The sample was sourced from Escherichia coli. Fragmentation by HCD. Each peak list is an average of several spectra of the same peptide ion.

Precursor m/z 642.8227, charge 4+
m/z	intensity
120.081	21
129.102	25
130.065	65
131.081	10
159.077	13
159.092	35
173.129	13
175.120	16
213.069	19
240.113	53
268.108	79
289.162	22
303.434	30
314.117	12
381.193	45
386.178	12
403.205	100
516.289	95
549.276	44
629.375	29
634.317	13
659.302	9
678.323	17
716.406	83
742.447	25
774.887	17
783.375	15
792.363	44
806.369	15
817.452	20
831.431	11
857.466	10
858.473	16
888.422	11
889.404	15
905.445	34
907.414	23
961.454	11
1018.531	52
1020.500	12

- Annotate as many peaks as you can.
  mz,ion
175.120,y(1)
289.162,y(3)
403.205,y(4)
516.289,y(5)
629.375,y(6)
716.406,y(7)
817.452,y(8)
774.887,y(14)++
831.431,y(15)++
159.077,b(2)
659.302,b(6)
806.369,b(7)
907.414,b(8)
1020.500,b(9)
783.375,b(14)++
386.178,y(4)-NH3
889.404,b(8)-H2O
961.454,b(17)-H2O++
131.081,a(2)
120.081,Imm-F
159.092,Imm-W

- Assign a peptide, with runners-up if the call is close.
  ASEQKDFTIDSKTNWTSLLNGGR - 0.99

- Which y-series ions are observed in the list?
  y1, y3, y4, y5, y6, y7, y8, y14 and y15.